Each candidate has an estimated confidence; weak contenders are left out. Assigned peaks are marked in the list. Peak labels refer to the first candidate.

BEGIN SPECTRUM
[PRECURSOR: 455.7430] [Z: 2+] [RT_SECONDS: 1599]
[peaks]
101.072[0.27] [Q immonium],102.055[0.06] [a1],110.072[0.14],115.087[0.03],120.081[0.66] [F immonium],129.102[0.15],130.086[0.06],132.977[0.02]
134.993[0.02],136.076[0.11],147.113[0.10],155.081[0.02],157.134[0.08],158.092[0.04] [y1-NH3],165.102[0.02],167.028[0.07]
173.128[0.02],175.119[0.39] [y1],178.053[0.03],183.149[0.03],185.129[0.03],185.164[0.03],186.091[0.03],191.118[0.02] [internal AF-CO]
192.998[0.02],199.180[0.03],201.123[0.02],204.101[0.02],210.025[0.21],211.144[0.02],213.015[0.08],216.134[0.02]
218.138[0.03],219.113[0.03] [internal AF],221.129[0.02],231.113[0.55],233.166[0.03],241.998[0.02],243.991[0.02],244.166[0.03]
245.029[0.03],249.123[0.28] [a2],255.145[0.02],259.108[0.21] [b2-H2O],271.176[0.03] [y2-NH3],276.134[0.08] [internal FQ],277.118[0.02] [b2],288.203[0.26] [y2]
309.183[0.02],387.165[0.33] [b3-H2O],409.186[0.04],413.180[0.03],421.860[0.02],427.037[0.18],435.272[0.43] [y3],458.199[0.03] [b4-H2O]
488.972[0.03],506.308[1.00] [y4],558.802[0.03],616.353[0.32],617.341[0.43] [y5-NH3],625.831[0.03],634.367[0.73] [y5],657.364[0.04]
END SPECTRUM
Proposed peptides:
* EFQAFLR - firm
Modified residues: none
Elemental formula: C43H63N11O11
Calculated mass: 909.4709 Da
Bonds covered: 5 of 6
Organism: Acanthamoeba castellanii
Observed mass: 909.471 Da

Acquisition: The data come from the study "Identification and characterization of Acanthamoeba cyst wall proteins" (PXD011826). Taxon: Acanthamoeba castellanii str. Neff. Sample details: strain: Neff; material: purified mature cyst walls. Proteolysis: trypsin.